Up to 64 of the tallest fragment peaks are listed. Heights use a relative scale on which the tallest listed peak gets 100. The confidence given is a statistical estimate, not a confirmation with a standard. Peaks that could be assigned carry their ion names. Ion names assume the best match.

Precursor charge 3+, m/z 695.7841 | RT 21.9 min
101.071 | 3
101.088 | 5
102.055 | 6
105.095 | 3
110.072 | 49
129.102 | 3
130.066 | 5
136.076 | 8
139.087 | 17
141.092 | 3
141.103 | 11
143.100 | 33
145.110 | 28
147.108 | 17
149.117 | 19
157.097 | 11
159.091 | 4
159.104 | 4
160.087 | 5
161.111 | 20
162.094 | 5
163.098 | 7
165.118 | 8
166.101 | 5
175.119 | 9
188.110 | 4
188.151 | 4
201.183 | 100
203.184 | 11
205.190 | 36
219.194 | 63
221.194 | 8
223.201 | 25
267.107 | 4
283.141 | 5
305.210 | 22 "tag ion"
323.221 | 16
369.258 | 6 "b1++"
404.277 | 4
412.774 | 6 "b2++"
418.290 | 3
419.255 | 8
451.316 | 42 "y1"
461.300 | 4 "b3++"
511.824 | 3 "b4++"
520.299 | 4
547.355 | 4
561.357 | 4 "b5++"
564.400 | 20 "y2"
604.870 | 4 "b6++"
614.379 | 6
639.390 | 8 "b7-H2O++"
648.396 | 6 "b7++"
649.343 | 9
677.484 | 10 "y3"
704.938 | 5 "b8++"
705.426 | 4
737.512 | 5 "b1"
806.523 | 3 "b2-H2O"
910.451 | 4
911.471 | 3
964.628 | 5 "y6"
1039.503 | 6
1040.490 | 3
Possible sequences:
1) (+304.21)-K(+304.21)SPTVSSLILK(+304.21) | 0.99
Molecular formula: C74[13C]21H169N22[15N]3O25
Mass error: -1.5 ppm
Share of listed intensity explained: 20%
Cleavages seen: 10 of 10
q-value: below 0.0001
From protein: Si:ch211-103n10.5 (A0A3Q1EYA2)
Protein positions: 14-24
Observed mass: 2084.330 Da

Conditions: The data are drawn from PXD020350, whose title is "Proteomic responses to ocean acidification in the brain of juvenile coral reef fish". Sample species: Acanthochromis polyacanthus. Protein digestion was performed with trypsin. MS instrument: Q Exactive HF.